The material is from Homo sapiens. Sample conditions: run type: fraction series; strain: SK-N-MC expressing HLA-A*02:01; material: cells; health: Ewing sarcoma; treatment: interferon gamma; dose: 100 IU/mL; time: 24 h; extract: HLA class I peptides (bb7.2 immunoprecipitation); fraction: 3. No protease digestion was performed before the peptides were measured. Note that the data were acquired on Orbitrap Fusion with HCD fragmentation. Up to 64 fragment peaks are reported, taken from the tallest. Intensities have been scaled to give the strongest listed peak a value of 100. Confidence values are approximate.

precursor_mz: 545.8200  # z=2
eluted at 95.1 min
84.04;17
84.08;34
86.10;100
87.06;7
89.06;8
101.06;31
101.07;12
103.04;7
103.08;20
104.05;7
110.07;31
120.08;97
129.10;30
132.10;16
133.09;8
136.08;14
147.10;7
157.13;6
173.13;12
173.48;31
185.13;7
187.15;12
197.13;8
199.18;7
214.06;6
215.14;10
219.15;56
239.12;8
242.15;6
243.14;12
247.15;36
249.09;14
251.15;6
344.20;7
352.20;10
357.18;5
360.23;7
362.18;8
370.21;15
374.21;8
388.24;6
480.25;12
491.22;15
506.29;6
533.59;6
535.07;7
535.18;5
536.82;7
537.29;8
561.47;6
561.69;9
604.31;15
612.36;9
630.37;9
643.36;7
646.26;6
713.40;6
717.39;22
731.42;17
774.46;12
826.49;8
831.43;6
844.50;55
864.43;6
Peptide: FVLTFIHTL (confident, 99%)
Monoisotopic mass: 1089.6223 Da
Precursor error: +2.9 ppm
Share of listed intensity explained: 51%
Cleavages seen: 6 of 8
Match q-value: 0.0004
Source protein: Plexin-A3 (PLXNA3, P51805)
Precursor neutral mass: 1089.625 Da
Stretches of unproven order: F1-V2, H7-T8
Fragment annotation: 86.10 L/I immonium; 120.08 F immonium; 219.15 a2; 844.50 y7; 247.15 b2; 110.07 H immonium; 731.42 y6; 132.10 y1; 370.21 y3; 352.20 y3-H2O; 215.14 y2-H2O; 630.37 y5; 612.36 y5-H2O; 239.12 internal-HT; 826.49 y7-H2O; 360.23 b3; 536.82 precursor-H2O 2+; 242.15 y4 2+; 251.15 internal-IH; 713.40 y6-H2O